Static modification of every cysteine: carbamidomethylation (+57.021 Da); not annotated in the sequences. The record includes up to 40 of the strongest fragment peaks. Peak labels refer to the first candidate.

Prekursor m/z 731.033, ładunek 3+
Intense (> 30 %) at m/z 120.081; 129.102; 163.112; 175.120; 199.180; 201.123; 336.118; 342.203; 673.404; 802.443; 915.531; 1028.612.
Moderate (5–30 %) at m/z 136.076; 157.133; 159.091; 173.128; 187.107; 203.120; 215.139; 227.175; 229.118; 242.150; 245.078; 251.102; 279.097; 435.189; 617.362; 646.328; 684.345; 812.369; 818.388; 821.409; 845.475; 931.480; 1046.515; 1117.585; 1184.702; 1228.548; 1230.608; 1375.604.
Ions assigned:
- y1, 175.120
- y6, 684.345
- y7, 821.409
- y10, 1228.548
- y11, 1375.604
- y13^2, 812.369
- b2, 227.175
- b3, 342.203
- a2, 199.180
- Imm-F, 120.081
- Imm-Y, 136.076
Call: LLDLITFFDEYHSGHIDR, 90%
PTMs: none; Formula: C101H147N25O30; Theoretical neutral mass: 2190.0746 Da; Cleavages seen: 8 of 17; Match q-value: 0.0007; Protein: Nuclear pore complex protein Nup93 (NUP93, Q8N1F7); Observed mass: 2190.077 Da; Order taken from the database: T6-F7, D9-Y11, S13-D17

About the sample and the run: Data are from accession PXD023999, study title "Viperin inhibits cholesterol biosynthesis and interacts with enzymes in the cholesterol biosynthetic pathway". Source species: Homo sapiens. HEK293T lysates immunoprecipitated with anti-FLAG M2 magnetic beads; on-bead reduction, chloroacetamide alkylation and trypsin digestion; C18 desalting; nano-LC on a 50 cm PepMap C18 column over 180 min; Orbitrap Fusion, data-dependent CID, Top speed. The sample: strain: HEK293T; material: cells; genotype: 3x-FLAG-viperin overexpression; treatment: anti-FLAG pull-down; extract: anti-FLAG immunoprecipitation. The proteins were cleaved with trypsin. The measurements used Orbitrap Fusion as the mass spectrometer and HCD for fragmentation.